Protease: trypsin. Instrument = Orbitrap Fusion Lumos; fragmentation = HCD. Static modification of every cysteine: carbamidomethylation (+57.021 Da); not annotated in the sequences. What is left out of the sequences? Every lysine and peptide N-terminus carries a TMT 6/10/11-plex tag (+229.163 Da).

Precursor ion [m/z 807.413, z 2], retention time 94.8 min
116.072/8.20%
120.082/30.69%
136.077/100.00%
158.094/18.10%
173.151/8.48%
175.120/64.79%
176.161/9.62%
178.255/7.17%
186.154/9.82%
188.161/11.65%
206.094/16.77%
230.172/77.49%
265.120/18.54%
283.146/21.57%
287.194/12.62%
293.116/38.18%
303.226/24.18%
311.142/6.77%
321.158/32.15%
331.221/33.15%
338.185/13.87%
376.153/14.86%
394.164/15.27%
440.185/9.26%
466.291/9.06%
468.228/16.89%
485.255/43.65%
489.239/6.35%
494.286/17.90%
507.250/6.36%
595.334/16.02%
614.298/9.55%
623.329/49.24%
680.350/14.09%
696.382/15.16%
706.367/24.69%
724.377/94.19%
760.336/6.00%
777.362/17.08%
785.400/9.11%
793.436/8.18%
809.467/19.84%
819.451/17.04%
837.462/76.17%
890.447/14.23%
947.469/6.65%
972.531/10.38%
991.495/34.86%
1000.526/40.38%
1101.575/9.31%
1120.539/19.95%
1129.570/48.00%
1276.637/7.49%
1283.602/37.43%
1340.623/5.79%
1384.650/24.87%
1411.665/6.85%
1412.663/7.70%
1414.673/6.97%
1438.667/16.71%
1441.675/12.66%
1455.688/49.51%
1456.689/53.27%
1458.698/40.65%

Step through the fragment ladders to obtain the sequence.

In neutral form, the 2+ precursor at m/z 807.413 has a mass of 1612.811 Da.

y ladder, starting at 19.018 for water plus a proton, read from the C-terminus:
y1 175.120: +156.102 = R
y2 338.185: +163.065 = Y
y3 485.255: +147.070 = F
y4 614.298: +129.043 = E
y5 777.362: +163.064 = Y
y6 890.447: +113.085 = L/I
y7 991.495: +101.048 = T
y8 1120.539: +129.044 = E
y9 1283.602: +163.063 = Y
The whole peptide (MH+) lies 330.22 above the last y ion, matching T with the terminal +229.16

Reading from the N-terminal end, the b series starts at a proton (1.007):
b1 331.221: +330.214 = T with the terminal +229.16
b2 494.286: +163.065 = Y
b3 623.329: +129.043 = E
b4 724.377: +101.048 = T
b5 837.462: +113.085 = L/I
b6 1000.526: +163.064 = Y
b7 1129.570: +129.044 = E
b8 1276.637: +147.067 = F
From: last b ion; to: whole peptide (MH+ - H2O); difference: 319.17 = tentatively R + Y, order unknown

Matched peptide: TYETIYEFYR. Calculated mass: 1612.798 Da. The masses do not tell L from I, so that choice is not read from the ladders.

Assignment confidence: 0.99
Explained peaks: 120.082 = imm(F); 136.077 = imm(Y); 158.094 = y1-NH3+; 175.120 = y1+; 230.172 = whole tag; 265.120 = YE-CO internal; 283.146 = FY-CO internal; 293.116 = YE internal; 303.226 = a1+; 311.142 = FY internal; 321.158 = y2-NH3+; 331.221 = b1+; 338.185 = y2+; 376.153 = YET-H2O internal; 394.164 = YET internal; 440.185 = YEF internal; 466.291 = a2+; 468.228 = y3-NH3+; 485.255 = y3+; 494.286 = b2+; 507.250 = YETI internal; 595.334 = a3+; 614.298 = y4+; 623.329 = b3+; 696.382 = a4+; 706.367 = b4-H2O+; 724.377 = b4+; 760.336 = y5-NH3+; 777.362 = y5+; 809.467 = a5+; 819.451 = b5-H2O+; 837.462 = b5+; 890.447 = y6+; 972.531 = a6+; 991.495 = y7+; 1000.526 = b6+; 1101.575 = a7+; 1120.539 = y8+; 1129.570 = b7+; 1276.637 = b8+; 1283.602 = y9+